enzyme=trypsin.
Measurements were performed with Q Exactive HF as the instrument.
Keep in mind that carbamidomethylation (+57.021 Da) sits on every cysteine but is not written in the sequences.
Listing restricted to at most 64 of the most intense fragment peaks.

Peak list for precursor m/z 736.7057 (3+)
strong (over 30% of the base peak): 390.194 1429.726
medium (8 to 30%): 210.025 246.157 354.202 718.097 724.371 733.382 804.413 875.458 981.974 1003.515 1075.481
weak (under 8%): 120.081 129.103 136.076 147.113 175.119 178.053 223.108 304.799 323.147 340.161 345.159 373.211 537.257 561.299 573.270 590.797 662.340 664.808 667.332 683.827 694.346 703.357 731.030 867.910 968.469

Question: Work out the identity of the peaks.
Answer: y1 175.119, y2 246.157, y5 561.299, y6 662.340, y7 733.382, y8 804.413, y9 875.458, y10 1003.515, y14 1429.726, b6^2 390.194, b11^2 667.332, b18^2 981.974, b9-NH3 1075.481, a2 223.108, prec-NH3^3 731.030, immonium Y 136.076

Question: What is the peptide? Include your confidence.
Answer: SYTRRDPSELQAAATSVEAR
Estimated probability: 99%
Runners-up: -